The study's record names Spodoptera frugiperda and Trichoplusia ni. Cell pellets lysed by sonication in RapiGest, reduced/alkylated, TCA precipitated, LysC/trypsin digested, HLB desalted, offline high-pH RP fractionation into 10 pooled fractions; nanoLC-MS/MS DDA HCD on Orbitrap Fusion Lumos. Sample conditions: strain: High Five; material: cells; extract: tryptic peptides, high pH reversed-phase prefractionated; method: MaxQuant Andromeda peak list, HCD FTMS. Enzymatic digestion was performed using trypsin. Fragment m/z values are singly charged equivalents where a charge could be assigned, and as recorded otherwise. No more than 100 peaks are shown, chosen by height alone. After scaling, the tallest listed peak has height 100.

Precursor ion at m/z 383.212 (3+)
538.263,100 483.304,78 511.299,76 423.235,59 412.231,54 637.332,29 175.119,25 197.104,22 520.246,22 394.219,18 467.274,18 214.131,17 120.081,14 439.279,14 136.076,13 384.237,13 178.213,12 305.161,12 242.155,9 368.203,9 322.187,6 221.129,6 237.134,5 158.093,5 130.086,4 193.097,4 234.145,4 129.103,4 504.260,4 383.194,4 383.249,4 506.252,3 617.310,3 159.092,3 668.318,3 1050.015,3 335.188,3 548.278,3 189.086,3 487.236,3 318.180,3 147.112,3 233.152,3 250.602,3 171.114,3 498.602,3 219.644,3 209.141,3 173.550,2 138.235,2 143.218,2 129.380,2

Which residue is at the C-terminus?
Arginine, R.

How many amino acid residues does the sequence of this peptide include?
Peptide length = 10 residues.

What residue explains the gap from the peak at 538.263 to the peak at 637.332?
They sit 99.069 apart, and that matches valine (V) (residue mass 99.068).

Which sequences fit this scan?
GRPTVVDTFR (0.99)

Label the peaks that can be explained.
- 175.119: y1+ +R
- 322.187: y2+ +F
- 423.235: y3+ +T
- 538.263: y4+ +D
- 637.332: y5+ +V
- 214.131: b2+ +GR
- 412.231: b4+ +PT
- 511.299: b5+ +V
- 158.093: y1-NH3+
- 305.161: y2-NH3+
- 197.104: b2-NH3+
- 394.219: b4-H2O+
- 384.237: a4+
- 483.304: a5+
- 120.081: immonium F

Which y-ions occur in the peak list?
y1, y2, y3, y4 and y5.

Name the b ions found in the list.
b2, b4 and b5.